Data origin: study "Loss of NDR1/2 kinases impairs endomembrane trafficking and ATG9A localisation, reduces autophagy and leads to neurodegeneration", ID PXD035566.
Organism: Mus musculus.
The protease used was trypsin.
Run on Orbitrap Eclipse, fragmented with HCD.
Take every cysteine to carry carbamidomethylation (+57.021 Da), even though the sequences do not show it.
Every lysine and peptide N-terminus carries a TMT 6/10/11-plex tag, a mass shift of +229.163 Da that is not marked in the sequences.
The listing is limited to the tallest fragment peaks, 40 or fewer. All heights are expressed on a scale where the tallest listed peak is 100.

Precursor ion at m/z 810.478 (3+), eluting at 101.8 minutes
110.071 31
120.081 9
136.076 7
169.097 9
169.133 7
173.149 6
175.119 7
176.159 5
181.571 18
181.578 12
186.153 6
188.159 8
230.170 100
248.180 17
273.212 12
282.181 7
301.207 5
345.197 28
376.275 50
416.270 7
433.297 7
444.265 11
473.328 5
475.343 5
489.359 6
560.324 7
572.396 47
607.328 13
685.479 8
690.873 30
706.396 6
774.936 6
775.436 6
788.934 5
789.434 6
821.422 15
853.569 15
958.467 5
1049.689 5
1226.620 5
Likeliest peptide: DVYVDSKDPVPALPVK (99%)
Mods: only the fixed ones; Elemental formula: C104[13C]12H188N21[15N]3O31; Theoretical neutral mass: 2428.4186 Da; Observed mass: 2428.412 Da; Order not shown by the fragments: S6-D8, P9-V10, P11-A12
Matched peaks: y_1 (376.275) | y_2 (475.343) | y_3 (572.396) | y_4 (685.479) | y_6 (853.569) | y_8 (1049.689) | b_1 (345.197) | b_2 (444.265) | b_3 (607.328) | b_4 (706.396) | b_5 (821.422) | b_8²⁺ (690.873) | b_10²⁺ (788.934) | a_2 (416.270) | int. PA (169.097) | int. PAL (282.181) | int. DSK (560.324) | imm Y (136.076) | whole tag (230.170) | b_10²⁺ iso1 (789.434)